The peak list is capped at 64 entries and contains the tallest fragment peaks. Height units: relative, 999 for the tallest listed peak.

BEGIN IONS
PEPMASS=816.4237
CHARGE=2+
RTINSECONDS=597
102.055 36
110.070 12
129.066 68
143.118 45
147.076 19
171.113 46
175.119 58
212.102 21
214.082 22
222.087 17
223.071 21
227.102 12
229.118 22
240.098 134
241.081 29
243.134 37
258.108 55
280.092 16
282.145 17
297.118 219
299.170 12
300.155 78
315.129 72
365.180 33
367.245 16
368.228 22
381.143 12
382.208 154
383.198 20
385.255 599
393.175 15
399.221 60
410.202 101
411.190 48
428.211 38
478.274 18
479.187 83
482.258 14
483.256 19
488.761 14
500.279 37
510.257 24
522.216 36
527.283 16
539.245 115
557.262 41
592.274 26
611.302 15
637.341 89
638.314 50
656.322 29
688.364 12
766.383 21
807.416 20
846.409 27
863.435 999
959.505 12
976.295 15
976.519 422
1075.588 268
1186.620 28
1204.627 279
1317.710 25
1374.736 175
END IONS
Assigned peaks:
175.119	y1
385.255	y3
500.279	y4
637.341	y5
766.383	y6
863.435	y7
976.519	y8
488.761	y8++
1075.588	y9
1204.627	y10
1317.710	y11
1374.736	y12
258.108	b2
315.129	b3
428.211	b4
656.322	b6
367.245	y3-H2O
368.228	y3-NH3
483.256	y4-NH3
846.409	y7-NH3
1186.620	y10-H2O
240.098	b2-H2O
241.081	b2-NH3
297.118	b3-H2O
410.202	b4-H2O
411.190	b4-NH3
539.245	b5-H2O
638.314	b6-H2O
102.055	a1
807.416	precursor-H2O++
143.118	internal-GL-CO
171.113	internal-GL
227.102	internal-PE
229.118	internal-EV
243.134	internal-LE
282.145	internal-GLE-H2O
299.170	internal-QGL
300.155	internal-GLE
399.221	internal-GLEV
479.187	internal-PEHD
110.070	immonium H
Interpretation: EQGLEVLPEHDPIR
Certainty: confident, 99%
Elemental formula: C71H114N20O24
Monoisotopic mass: 1630.8315 Da
Precursor error: +0.8 ppm
Backbone bonds with an ion: 11 of 13
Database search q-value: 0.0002

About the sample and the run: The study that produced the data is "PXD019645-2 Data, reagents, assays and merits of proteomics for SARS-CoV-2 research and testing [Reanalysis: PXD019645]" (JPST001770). Proteins were proteolysed with trypsin. These spectra were measured on Orbitrap Fusion Lumos.